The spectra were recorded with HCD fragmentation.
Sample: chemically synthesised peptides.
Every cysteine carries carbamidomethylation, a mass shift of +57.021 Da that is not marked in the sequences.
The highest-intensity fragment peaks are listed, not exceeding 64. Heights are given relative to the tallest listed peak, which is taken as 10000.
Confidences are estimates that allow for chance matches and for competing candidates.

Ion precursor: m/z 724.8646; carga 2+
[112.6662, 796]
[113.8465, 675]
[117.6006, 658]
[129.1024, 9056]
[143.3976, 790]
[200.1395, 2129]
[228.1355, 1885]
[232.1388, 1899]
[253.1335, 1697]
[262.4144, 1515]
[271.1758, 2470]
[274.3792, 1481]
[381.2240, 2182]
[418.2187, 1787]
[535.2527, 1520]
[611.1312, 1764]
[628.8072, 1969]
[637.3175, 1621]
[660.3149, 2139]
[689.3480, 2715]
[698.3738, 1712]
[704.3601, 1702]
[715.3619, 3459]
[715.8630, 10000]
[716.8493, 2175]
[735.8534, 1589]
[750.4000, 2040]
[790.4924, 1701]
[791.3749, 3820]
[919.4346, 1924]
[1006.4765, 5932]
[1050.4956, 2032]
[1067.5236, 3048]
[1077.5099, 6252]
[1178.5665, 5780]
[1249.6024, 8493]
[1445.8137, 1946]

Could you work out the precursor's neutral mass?
Take the m/z, subtract 1.00728, multiply what remains by 2, and you get 1447.715 Da.

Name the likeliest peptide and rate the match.
AKATASQSSAQWGR
Match probability: 99%

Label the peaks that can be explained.
parent-H2O(2+)	715.8630
y12	1249.6024
y10	1077.5099
y9	1006.4765
y11	1178.5665
y7	791.3749
y13(2+)	689.3480
b3	271.1758
b2	200.1395
b13-H2O(2+)	628.8072
y8	919.4346
y2	232.1388
y3	418.2187
y6	704.3601

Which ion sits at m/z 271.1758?
The m/z 271.1758 peak is b3, meaning the first 3 residues (AKA), charge 1+.

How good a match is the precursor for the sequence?
m/z (calc) = 724.8657; error = -1.5 ppm.